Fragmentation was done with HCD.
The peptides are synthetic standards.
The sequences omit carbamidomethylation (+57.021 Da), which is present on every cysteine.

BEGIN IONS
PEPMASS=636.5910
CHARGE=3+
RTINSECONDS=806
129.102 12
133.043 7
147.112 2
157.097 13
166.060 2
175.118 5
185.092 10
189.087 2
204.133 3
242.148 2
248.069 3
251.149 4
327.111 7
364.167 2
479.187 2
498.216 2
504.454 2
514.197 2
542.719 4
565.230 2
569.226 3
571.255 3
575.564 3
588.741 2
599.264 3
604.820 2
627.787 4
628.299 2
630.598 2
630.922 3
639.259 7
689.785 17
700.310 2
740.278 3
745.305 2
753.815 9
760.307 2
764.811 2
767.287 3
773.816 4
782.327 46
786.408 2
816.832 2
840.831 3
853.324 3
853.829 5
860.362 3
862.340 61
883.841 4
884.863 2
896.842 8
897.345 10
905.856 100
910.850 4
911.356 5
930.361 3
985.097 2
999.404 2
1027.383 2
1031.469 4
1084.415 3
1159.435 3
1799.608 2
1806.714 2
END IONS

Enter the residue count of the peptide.
15 residues.

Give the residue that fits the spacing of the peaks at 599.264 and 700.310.
The peaks are 101.046 apart, matching threonine (T) with residue mass 101.048.

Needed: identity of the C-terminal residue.
Arginine, i.e. R.

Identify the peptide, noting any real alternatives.
PSCGQTTCCRTTCYR (confident, 99%)

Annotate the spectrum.
133.043 (imm(C(cam))) | 157.097 (a2) | 175.118 (y1) | 185.092 (b2) | 248.069 (internal SC) | 327.111 (b3-H2O) | 498.216 (y3) | 588.741 (y8++) | 599.264 (y4) | 630.598 (precursor-H2O+++) | 630.922 (precursor-NH3+++) | 639.259 (y9++) | 689.785 (y10++) | 700.310 (y5) | 745.305 (y11-NH3++) | 753.815 (y11++) | 773.816 (y12-NH3++) | 782.327 (y12++) | 853.324 (y13-H2O++) | 853.829 (y13-NH3++) | 862.340 (y13++) | 896.842 (y14-H2O++) | 897.345 (y14-NH3++) | 905.856 (y14++) | 999.404 (y7-NH3) | 1159.435 (y8-NH3)

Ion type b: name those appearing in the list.
b2.

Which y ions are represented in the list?
y1, y3, y4, y5, y8, y9, y10, y11, y12, y13 and y14.

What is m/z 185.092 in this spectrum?
That peak, m/z 185.092, is b2: the first 2 residues (PS), charge 1+.